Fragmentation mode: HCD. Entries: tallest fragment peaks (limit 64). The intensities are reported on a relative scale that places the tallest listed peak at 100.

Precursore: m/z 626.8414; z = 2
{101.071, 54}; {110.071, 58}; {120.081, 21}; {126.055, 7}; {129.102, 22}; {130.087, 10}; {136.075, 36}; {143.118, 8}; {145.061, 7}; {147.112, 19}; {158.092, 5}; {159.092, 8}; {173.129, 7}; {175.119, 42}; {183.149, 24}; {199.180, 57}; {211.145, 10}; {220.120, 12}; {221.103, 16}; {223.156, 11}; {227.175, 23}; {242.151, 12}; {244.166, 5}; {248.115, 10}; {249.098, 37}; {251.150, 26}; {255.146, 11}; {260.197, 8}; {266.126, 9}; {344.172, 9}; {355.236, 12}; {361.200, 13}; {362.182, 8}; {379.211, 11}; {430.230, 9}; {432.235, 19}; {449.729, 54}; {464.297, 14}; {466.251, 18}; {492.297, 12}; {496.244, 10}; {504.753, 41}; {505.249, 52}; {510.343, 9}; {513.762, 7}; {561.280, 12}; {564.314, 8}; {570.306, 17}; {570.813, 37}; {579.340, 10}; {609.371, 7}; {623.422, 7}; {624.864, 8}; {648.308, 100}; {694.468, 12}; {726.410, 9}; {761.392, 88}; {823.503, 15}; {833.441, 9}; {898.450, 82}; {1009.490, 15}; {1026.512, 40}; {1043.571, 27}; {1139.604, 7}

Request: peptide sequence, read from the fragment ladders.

At charge 2+, a precursor m/z of 626.8414 gives a neutral mass of 1251.668 Da.

y ions in order from the C-terminus, measured from water plus a proton (19.018):
y1 175.119: +156.101 = R
y2 361.200: +186.081 = W
y3 432.235: +71.035 = A
y4 561.280: +129.045 = E
y5 648.308: +87.028 = S
y6 761.392: +113.084 = L/I
y7 898.450: +137.058 = H
y8 1026.512: +128.062 = Q
y9 1139.604: +113.092 = L/I
Gap from the last y ion to MH+: 113.07 = L/I

The b ladder begins at 1.007 (a proton) and is read from the N-terminus:
b2 227.175: +226.168 = maybe L/I + L/I
b3 355.236: +128.061 = Q
b4 492.297: +137.061 = H

Answer: the peptide is ILQHLSEAWR, with calculated mass 1251.672 Da. The ladders do not distinguish L from I.

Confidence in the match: firm
Interpreted peaks:
ion	m/z
immonium Q	101.071
immonium H	110.071
y1-NH3	158.092
immonium W	159.092
y1	175.119
a2	199.180
internal-HL-CO	223.156
b2	227.175
internal-LQ	242.151
internal-HL	251.150
internal-QH	266.126
y2-NH3	344.172
b3	355.236
y2	361.200
internal-LQH	379.211
y3	432.235
y7²⁺	449.729
a4	464.297
b4	492.297
y8-H2O²⁺	504.753
y8-NH3²⁺	505.249
y8²⁺	513.762
y4	561.280
y9²⁺	570.306
y5	648.308
y6	761.392
y7	898.450
y8-NH3	1009.490
y8	1026.512
y9	1139.604